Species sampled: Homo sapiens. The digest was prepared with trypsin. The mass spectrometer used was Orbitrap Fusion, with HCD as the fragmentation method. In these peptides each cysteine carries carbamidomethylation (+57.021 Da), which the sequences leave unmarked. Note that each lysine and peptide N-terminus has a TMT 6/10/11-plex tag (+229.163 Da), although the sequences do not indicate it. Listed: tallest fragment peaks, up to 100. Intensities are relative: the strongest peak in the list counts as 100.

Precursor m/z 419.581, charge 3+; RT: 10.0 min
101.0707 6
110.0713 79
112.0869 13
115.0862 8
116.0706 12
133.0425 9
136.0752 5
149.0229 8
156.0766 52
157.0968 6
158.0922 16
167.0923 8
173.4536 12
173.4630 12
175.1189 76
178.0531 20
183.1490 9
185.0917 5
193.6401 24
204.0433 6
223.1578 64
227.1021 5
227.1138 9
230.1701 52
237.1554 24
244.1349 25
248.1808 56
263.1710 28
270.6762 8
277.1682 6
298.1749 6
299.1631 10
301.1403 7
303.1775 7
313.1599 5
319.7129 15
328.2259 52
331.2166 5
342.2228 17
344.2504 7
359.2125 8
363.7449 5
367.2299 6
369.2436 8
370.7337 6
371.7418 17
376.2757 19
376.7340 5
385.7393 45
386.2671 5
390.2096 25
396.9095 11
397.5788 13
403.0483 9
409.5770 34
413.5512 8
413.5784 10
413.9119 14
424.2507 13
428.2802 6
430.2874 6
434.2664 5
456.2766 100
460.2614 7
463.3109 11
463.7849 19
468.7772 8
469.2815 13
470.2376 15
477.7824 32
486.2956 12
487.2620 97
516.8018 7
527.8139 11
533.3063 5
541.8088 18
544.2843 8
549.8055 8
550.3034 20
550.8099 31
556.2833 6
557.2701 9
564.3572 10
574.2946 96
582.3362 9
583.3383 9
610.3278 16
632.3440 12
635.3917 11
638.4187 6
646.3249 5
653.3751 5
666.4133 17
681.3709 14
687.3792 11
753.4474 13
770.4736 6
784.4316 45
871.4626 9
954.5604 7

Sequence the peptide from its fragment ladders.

With m/z 419.581 and charge 3+, the precursor has a neutral mass of 1255.721 Da.

y ladder, starting at 19.018 for water plus a proton, read from the C-terminus:
y1 175.1189: +156.1011 = R
y2 303.1775: +128.0586 = Q
y3 390.2096: +87.0321 = S
y4 487.2620: +97.0524 = P
y5 574.2946: +87.0326 = S
y6 687.3792: +113.0846 = L/I
y7 784.4316: +97.0524 = P
y8 871.4626: +87.0310 = S
Final y -> MH+: 385.27 = R with the terminal +229.16

b series, N-terminal end first, starting from the mass of a proton (1.007):
b1 386.2671: +385.2598 = R with the terminal +229.16
b(n) 770.4736: +384.2065 = a gap, not read here
b(n) 954.5604: +184.0868 = a gap (could be P + S, in either order)
Gap between the last b ion and the whole peptide (MH+, less water): 284.16 = a gap (could be Q + R, in either order)

The spectrum is assigned to RSPISPSQR, calculated mass 1255.720 Da. Note that the steps do not separate L from I.

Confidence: near certain
Assignments:
456.2766	b_2-NH3
487.2620	y_4
574.2946	y_5
175.1189	y_1
230.1701	tag ion
784.4316	y_7
385.7393	b_5(2+)
477.7824	b_7(2+)
244.1349	y_4(2+)
390.2096	y_3
193.6401	b_1(2+)
237.1554	b_2(2+)
541.8088	b_8(2+)
666.4133	b_4-NH3
342.2228	b_4(2+)
158.0922	y_1-NH3
470.2376	y_4-NH3
413.9119	prec-H2O(3+) M+1
112.0869	R-NH3 immonium
753.4474	b_5-NH3
687.3792	y_6
413.5784	prec-H2O(3+)
557.2701	y_5-NH3
871.4626	y_8
468.7772	b_7-H2O(2+)
954.5604	b_7
303.1775	y_2
298.1749	int SPI
157.0968	int SP-CO
770.4736	b_5
556.2833	y_5-H2O
277.1682	b_3-NH3(2+)
101.0707	Q immonium
185.0917	int SP
376.7340	b_5-H2O(2+)
434.2664	b_6(2+)
386.2671	b_1